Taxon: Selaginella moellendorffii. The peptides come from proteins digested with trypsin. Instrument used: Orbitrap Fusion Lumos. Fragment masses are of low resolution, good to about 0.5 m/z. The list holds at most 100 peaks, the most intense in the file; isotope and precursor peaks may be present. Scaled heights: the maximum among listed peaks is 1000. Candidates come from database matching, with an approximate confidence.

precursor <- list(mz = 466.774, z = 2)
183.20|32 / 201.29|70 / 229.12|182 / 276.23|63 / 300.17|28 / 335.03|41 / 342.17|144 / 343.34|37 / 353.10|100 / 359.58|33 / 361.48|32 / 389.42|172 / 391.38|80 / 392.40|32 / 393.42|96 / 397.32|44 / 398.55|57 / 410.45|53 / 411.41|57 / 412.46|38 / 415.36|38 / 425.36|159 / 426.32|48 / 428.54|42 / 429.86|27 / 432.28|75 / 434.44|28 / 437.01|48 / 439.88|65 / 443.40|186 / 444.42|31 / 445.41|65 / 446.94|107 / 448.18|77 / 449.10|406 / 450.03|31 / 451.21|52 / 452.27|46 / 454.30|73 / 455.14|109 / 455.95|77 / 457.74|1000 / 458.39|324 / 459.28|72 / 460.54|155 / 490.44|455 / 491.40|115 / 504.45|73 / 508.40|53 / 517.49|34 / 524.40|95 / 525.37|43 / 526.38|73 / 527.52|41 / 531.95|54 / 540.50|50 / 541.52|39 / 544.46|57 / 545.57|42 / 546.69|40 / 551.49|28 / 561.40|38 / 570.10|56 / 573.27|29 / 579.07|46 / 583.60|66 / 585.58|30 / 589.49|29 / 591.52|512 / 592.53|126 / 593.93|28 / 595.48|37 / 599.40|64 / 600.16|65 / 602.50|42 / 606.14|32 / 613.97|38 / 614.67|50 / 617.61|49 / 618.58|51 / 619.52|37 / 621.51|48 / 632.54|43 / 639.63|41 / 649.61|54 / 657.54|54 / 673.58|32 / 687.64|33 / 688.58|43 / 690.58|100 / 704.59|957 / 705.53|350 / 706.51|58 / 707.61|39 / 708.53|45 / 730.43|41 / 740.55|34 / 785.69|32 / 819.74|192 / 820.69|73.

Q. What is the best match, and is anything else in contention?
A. IDLTTLTR
P(correct): 0.99
Close rivals: none

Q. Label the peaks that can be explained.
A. 276.23 is y2, 389.42 is y3, 490.44 is y4, 591.52 is y5, 704.59 is y6, 353.10 is y6(2+), 819.74 is y7, 229.12 is b2, 443.40 is b4, 544.46 is b5, 657.54 is b6, 425.36 is b4-18, 526.38 is b5-18, 740.55 is b7-18, 201.29 is a2, 457.74 is precursor-18(2+), 426.32 is b4-18 isotope, 444.42 is b4 isotope, 491.40 is y4 isotope, 592.53 is y5 isotope, 705.53 is y6 isotope, 820.69 is y7 isotope

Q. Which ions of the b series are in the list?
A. b2, b4, b5 and b6.